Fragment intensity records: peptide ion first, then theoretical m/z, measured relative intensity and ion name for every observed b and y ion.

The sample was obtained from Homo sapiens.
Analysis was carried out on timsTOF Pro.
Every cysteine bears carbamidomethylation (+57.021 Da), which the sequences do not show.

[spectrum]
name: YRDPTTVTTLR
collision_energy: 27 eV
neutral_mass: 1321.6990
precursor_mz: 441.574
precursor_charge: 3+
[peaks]
435.199 <999> b(3)
633.299 <625> b(5)
490.298 <460> y(4)
690.414 <460> y(6)
288.203 <334> y(2)
734.347 <320> b(6)
589.367 <316> y(5)
389.251 <302> y(3)
833.415 <83> b(7)

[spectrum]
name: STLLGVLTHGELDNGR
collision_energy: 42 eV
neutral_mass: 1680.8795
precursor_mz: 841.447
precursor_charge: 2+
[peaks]
1267.639 <999> y(12)
1108.600 <876> b(11)
1111.549 <712> y(10)
571.345 <655> b(6)
302.171 <647> b(3)
897.417 <631> y(8)
346.183 <598> y(3)
703.337 <581> y(6)
785.477 <573> b(8)
1221.684 <565> b(12)
760.358 <532> y(7)
574.294 <508> y(5)
998.465 <508> y(9)
1380.723 <508> y(13)
472.277 <442> b(5)
922.536 <410> b(9)

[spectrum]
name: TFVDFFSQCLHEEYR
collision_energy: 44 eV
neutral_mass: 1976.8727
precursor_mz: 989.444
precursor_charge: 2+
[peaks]
733.326 <999> y(5)
596.267 <683> y(4)
249.123 <584> b(2)
1221.532 <579> y(9)
338.182 <497> y(2)
467.225 <456> y(3)
1006.441 <432> y(7)
1134.500 <391> y(8)
1382.620 <350> b(11)
463.219 <345> b(4)
610.287 <310> b(5)
846.410 <134> y(6)